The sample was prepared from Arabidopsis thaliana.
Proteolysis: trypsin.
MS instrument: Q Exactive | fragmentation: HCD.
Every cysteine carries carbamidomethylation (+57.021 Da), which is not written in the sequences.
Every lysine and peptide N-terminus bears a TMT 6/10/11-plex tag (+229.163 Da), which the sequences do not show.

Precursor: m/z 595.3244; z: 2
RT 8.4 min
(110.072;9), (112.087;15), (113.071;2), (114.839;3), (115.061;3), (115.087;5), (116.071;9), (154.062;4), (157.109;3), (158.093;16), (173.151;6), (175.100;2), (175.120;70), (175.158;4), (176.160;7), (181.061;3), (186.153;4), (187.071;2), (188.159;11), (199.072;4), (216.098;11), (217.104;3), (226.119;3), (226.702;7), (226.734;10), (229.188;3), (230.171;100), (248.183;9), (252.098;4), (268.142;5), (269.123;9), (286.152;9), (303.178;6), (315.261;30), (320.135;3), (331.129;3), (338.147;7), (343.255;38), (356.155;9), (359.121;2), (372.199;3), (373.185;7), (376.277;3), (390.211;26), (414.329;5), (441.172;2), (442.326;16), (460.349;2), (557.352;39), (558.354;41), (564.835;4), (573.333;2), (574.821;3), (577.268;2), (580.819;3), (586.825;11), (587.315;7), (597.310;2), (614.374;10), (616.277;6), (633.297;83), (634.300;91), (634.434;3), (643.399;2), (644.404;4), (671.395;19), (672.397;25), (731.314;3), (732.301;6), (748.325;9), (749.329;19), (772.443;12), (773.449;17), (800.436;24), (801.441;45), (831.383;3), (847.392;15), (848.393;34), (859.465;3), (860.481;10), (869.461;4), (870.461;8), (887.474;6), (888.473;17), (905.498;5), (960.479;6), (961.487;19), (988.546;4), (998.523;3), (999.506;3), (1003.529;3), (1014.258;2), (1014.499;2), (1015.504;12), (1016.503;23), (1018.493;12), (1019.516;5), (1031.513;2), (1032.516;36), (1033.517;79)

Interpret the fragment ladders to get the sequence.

Since the precursor at m/z 595.3244 has charge 2+, its neutral mass is 1188.634 Da.

y series, reading in from the C-terminus, initial value water plus a proton (19.018):
y1 175.120: +156.102 = R
y2 303.178: +128.058 = Q
y3 390.211: +87.033 = S
y? 633.297: +243.086 = a gap consistent with D + Q, or E + N, or G + W
y? 748.325: +115.028 = D
y? 847.392: +99.067 = V
Last y ion to MH+: 342.25 = L/I with the terminal +229.16

b ladder, read from the N-terminal end, beginning with a proton (1.007):
b1 343.255: +342.248 = L/I with the terminal +229.16
b2 442.326: +99.071 = V
b3 557.352: +115.026 = D
b4 614.374: +57.022 = G
b5 671.395: +57.021 = G
b6 800.436: +129.041 = E
b7 887.474: +87.038 = S
Remaining mass between the last b ion and MH+ - H2O: 284.16 = a gap consistent with Q + R

The matched sequence, LVDGGESQR, has a theoretical mass of 1188.630 Da. Caveat: nothing in these steps tells L from I.

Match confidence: probable
Assignments:
175.120  y1
303.178  y2
390.211  y3
633.297  y6
748.325  y7
847.392  y8
343.255  b1
442.326  b2
557.352  b3
614.374  b4
671.395  b5
800.436  b6
887.474  b7
157.109  y1-H2O
158.093  y1-NH3
286.152  y2-NH3
372.199  y3-H2O
373.185  y3-NH3
869.461  b7-H2O
315.261  a1
414.329  a2
643.399  a5
772.443  a6
859.465  a7
331.129  int GGES
359.121  int DGGE
112.087  imm R-NH3
230.171  cleaved tag